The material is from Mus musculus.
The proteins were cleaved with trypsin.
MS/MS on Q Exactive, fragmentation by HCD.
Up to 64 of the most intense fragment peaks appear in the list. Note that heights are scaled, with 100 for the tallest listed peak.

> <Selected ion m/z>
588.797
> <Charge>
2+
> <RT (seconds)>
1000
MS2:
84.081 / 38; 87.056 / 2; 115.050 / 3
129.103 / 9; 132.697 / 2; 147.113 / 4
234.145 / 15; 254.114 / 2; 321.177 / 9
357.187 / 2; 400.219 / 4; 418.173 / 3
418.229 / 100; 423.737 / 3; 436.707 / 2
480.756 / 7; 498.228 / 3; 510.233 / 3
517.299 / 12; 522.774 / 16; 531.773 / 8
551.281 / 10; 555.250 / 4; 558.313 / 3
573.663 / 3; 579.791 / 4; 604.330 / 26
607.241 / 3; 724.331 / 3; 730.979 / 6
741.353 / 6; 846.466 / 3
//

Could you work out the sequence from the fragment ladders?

For precursor m/z 588.797 and charge 2+: neutral mass 1175.579 Da.

Reading from the C-terminal end, the y series starts at water plus a proton (19.018):
y1 147.113: +128.095 = K
y2 234.145: +87.032 = S
y3 321.177: +87.032 = S
y4 418.229: +97.052 = P
y5 517.299: +99.070 = V
y6 604.330: +87.031 = S
y? 846.466: +242.136 = possibly E + L/I, or K + N
Last y ion to MH+: 330.12 = residues left unassigned

These singly charged ions give only part of the sequence: [gap 330.12][gap 242.136]SVPSSK.

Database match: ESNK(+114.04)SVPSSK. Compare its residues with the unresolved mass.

The gap of 330.12 is ESN, calculated 330.118.
The gap of 242.136 is K(+114.04), calculated 242.138.
The peptide's calculated mass is 1175.578 Da.

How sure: 99%
Matched peaks: immonium K-NH3 84.081 | immonium N 87.056 | y1-H2O 129.103 | y1 147.113 | y2 234.145 | y3 321.177 | internal NK(+114.04) 357.187 | y4-H2O 400.219 | y4 418.229 | y7++ 423.737 | y8++ 480.756 | y5 517.299 | b4-H2O 555.250 | precursor-H2O++ 579.791 | y6 604.330 | b6-H2O 741.353 | y7 846.466